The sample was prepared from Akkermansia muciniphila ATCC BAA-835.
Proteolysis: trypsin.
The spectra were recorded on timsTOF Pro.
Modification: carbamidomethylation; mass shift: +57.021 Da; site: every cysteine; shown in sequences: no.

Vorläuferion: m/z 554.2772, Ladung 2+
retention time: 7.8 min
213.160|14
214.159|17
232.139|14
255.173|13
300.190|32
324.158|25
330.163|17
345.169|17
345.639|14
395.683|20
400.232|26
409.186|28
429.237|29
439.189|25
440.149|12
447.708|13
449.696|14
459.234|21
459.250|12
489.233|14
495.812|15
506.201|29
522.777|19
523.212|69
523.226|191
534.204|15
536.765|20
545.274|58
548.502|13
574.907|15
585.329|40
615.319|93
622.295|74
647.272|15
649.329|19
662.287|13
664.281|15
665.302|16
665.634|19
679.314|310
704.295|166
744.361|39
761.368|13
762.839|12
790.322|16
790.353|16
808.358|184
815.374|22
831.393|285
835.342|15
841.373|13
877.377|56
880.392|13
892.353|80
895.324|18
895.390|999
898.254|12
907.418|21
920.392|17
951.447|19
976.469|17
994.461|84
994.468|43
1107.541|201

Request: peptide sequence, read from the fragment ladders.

Precursor neutral mass is 1106.540 Da (m/z 554.2772, charge state 2+).

Series: y; read from: C-terminus; start: water plus a proton (19.018):
y(n) 409.186: +390.168 = a stretch of undetermined residues
y(n) 523.226: +114.040 = N
y(n) 622.295: +99.069 = V
y(n) 679.314: +57.019 = G
y(n) 808.358: +129.044 = E
y(n) 895.390: +87.032 = S
y(n) 994.461: +99.071 = V
End of the y ladder to MH+: 113.09 = L/I

From a start of one proton (1.007), the b ions read from the N-terminal end:
b2 213.160: +212.153 = a gap (could be L/I + V, in either order)
b3 300.190: +87.030 = S
b4 429.237: +129.047 = E
b(n) 585.329: +156.092 = a gap (could be R, or G + V, in either order)

So far the sequence reads LVSEGVN[gap 390.168], with masses in place of the unread parts. Leu and Ile weigh the same, so both are written L.

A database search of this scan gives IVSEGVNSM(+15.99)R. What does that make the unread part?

- SM(+15.99)R: calculated 390.169, observed 390.168
Whole peptide: calculated 1106.539 Da, measured 1106.540.

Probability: 0.99
Fragment annotation: 213.160: b2, 300.190: b3, 395.683: y7-H2O^2, 409.186: y3, 429.237: b4, 439.189: y8-H2O^2, 506.201: y4-NH3, 523.226: y4, 545.274: precursor-H2O^2, 585.329: b6, 615.319: y6-CH4SO, 622.295: y5, 662.287: y6-NH3, 679.314: y6, 744.361: y7-CH4SO, 790.353: y7-H2O, 808.358: y7, 831.393: y8-CH4SO, 877.377: y8-H2O, 895.390: y8, 994.461: y9, 1107.541: precursor